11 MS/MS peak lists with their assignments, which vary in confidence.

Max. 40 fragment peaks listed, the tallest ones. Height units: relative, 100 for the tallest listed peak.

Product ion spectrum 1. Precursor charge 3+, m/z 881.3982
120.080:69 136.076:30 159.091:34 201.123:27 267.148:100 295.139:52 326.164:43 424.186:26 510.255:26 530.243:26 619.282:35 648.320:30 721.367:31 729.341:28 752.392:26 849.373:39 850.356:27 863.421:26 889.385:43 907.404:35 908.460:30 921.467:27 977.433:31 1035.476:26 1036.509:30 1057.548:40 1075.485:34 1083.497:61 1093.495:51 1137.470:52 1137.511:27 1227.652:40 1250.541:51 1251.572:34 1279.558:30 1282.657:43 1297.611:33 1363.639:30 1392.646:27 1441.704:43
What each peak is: 1137.47 -> y(8), 1093.50 -> b(11), 1250.54 -> y(9), 889.39 -> b(10)-H2O, 849.37 -> y(6), 907.40 -> b(10), 619.28 -> y(4), 159.09 -> imm W, 1075.49 -> b(11)-H2O, 1251.57 -> a(12), 977.43 -> y(7), 1279.56 -> b(12), 1363.64 -> y(10), 1392.65 -> b(13)
Proposed peptide: HGSQGPGQGTWWLLC(+57.02)QTEEEWR, good
Protein match: Chromatin remodeling regulator CECR2 (CECR2, Q9BXF3)
Species: Homo sapiens

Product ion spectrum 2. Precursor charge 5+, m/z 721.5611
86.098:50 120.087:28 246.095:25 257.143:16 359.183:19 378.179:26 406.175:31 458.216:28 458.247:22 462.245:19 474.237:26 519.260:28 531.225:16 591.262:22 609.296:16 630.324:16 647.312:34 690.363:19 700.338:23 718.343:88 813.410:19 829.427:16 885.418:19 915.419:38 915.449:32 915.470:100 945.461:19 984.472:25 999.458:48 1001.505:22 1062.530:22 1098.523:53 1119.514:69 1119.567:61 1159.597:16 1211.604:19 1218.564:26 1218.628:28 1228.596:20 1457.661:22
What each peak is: 718.34 -> b(8), 86.10 -> imm L/I, 647.31 -> b(7), 915.45 -> y(7), 406.18 -> b(5), 1218.63 -> y(10), 519.26 -> b(6), 378.18 -> a(5), 700.34 -> b(8)-H2O, 591.26 -> y(4), 1062.53 -> y(8), 462.25 -> internal PLNH, 813.41 -> b(9)-H2O, 945.46 -> b(11)
Proposed peptide: AGGYGIQALGGMLVESVHGDFLNVVGFPLNHFC(+57.02)K, good
Protein match: Probable bifunctional dTTP/UTP pyrophosphatase/methyltransferase protein (ASMTL, O95671)
Species: Homo sapiens

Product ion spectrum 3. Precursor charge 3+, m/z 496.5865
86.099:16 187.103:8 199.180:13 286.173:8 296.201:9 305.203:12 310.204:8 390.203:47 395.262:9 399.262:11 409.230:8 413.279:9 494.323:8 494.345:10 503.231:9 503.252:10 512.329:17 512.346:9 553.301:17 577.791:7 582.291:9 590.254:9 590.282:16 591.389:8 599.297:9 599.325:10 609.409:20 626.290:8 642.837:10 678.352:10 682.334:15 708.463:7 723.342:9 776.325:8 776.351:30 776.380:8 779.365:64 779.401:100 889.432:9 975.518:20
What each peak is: 776.35 -> y(7), 590.28 -> y(6), 86.10 -> imm L/I, 503.25 -> y(5), 678.35 -> y(13)-H2O^2, 599.33 -> b(7), 889.43 -> y(8), 582.29 -> b(7)-NH3
Proposed peptide: GGGVTNLLWSPDGSK, good
Protein match: Aladin (AAAS, Q9NRG9)
Species: Homo sapiens

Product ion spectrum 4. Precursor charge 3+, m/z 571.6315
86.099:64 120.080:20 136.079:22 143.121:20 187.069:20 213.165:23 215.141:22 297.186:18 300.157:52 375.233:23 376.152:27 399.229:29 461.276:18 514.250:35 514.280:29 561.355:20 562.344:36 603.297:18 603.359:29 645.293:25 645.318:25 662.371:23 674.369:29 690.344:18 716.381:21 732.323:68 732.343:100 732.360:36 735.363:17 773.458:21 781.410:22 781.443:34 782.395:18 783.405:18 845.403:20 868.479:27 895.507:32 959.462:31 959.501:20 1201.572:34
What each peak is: 732.34 -> y(6), 86.10 -> imm L/I, 300.16 -> b(3), 1201.57 -> y(11), 959.46 -> y(8), 399.23 -> b(4), 645.32 -> y(5), 136.08 -> imm Y, 120.08 -> imm F, 187.07 -> b(2)
Proposed peptide: GEIVIGGQNISMGYFK, good
Protein match: Long-chain-fatty-acid--CoA ligase 4 (ACSL4, O60488)
Species: Homo sapiens

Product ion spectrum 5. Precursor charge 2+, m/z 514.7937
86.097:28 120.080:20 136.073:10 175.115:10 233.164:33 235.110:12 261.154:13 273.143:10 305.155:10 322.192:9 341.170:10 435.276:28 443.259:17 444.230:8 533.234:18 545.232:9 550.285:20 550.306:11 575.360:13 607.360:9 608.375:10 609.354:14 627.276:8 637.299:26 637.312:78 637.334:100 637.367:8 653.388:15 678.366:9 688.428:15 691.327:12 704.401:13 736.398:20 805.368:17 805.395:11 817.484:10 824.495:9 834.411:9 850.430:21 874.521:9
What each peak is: 86.10 -> imm L/I, 688.43 -> y(6), 575.36 -> y(5), 874.52 -> y(7)
Proposed peptide: PGWLTVSLR, fair

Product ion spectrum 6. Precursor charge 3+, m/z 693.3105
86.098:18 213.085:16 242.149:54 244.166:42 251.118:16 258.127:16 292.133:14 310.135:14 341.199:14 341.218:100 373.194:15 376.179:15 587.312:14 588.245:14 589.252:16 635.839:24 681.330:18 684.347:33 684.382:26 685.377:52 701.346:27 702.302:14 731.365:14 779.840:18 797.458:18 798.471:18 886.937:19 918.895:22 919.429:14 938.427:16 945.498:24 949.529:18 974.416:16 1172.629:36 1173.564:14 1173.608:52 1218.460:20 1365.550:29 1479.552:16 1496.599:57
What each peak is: 341.22 -> y(3), 242.15 -> b(2), 244.17 -> y(2), 918.90 -> y(15)^2, 86.10 -> imm L/I, 779.84 -> y(13)^2, 974.42 -> y(16)-NH3^2, 373.19 -> b(3)
Proposed peptide: LQMFFANNHDQEFDPPK, good
Protein match: DNA (cytosine-5)-methyltransferase 3A (DNMT3A, Q9Y6K1)
Species: Homo sapiens

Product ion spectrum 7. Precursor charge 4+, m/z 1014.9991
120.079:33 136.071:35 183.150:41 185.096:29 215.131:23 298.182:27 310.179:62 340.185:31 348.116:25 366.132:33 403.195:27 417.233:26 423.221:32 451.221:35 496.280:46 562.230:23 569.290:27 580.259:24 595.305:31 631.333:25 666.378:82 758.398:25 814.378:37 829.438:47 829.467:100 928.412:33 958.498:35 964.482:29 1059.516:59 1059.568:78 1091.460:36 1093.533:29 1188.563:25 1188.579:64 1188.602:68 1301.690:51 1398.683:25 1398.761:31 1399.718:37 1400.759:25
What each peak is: 666.38 -> y(6), 1188.58 -> y(10), 310.18 -> y(2), 1059.52 -> y(9), 829.44 -> y(7), 496.28 -> y(4), 958.50 -> y(8), 120.08 -> imm F, 366.13 -> b(3), 340.19 -> internal PLE, 964.48 -> b(9), 403.20 -> internal AFPS, 348.12 -> b(3)-H2O, 580.26 -> b(5)
Proposed peptide: YSDLTTLVAFPSSSVYPTKDEENNPLETEYGLSVYK, good
Protein match: DNA replication licensing factor MCM3 (MCM3, P25205)
Species: Homo sapiens

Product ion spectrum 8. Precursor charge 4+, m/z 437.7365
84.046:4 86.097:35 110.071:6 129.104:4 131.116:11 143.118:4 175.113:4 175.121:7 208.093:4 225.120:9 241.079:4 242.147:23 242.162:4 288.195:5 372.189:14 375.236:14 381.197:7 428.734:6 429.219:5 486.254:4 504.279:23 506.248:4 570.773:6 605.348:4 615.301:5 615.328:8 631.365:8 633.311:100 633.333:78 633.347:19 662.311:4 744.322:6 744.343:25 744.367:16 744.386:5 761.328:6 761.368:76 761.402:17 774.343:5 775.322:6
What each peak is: 633.31 -> y(5), 761.37 -> y(6), 86.10 -> imm L/I, 744.34 -> y(6)-NH3, 504.28 -> b(4), 375.24 -> b(3), 372.19 -> y(6)-H2O^2, 381.20 -> y(6)^2, 175.12 -> y(1), 615.30 -> y(5)-H2O
Proposed peptide: FVKEQKQVQEEISR, good
Protein match: Nucleoporin p58/p45 (NUP58, Q9BVL2)
Species: Homo sapiens

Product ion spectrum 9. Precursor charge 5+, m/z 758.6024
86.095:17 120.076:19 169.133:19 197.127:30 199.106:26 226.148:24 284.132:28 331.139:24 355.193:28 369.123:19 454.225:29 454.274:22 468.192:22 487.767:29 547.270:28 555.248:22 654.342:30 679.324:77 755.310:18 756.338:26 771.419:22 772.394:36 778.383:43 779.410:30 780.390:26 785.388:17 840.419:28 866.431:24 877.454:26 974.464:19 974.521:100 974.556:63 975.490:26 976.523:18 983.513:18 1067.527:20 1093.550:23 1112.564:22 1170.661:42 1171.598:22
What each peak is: 974.52 -> y(9), 679.32 -> y(6), 778.38 -> y(7), 487.77 -> y(9)^2, 877.45 -> y(8), 331.14 -> b(3), 1093.55 -> b(12)-H2O, 86.10 -> imm L/I
Proposed peptide: AMQAAGQIPATALLPTMTPDGLAVTPTPVPVVGSQMTR, tentative

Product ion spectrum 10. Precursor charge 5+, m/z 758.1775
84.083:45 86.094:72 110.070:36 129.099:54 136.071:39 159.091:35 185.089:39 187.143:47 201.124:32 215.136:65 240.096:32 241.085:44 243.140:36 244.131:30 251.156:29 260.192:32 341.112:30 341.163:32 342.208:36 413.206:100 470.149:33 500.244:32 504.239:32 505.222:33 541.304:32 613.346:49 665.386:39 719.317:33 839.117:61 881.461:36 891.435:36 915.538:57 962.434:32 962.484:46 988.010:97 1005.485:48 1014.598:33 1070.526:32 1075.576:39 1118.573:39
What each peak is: 413.21 -> internal PSLD, 988.01 -> y(17)^2, 86.09 -> imm L/I, 215.14 -> b(2), 839.12 -> y(22)^3, 915.54 -> y(7), 187.14 -> y(3)^2, 665.39 -> y(5), 110.07 -> imm H, 159.09 -> imm W, 1014.60 -> y(8), 719.32 -> internal PGWYSQ, 260.19 -> y(2), 341.16 -> internal PGW
Proposed peptide: TLENDEEQEALPSLDKPGWYSQGNAVHLYELLK, good
Protein match: 5'-nucleotidase domain-containing protein 1 (NT5DC1, Q5TFE4)
Species: Homo sapiens

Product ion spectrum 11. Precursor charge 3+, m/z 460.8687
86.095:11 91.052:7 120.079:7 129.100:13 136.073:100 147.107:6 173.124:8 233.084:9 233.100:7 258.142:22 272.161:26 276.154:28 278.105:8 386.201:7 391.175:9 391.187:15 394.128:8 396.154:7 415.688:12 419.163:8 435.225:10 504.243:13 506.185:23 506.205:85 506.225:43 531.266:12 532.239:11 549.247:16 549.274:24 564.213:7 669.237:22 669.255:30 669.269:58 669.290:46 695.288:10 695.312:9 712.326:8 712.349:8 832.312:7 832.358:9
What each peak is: 136.07 -> imm Y, 506.21 -> y(4), 669.27 -> y(5), 276.15 -> y(2), 272.16 -> b(3), 549.27 -> b(5), 258.14 -> y(2)-H2O, 391.19 -> y(3), 531.27 -> b(5)-H2O, 532.24 -> b(5)-NH3, 86.10 -> imm L/I, 435.23 -> b(4), 695.31 -> b(6)-NH3, 712.33 -> b(6)
Proposed peptide: TGLYNYYDDEK, firm
Protein match: Serpin H1 (SERPINH1, P50454)
Species: Homo sapiens

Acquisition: The sample was taken from Homo sapiens. The sample was digested using trypsin. The data come from TripleTOF 5600.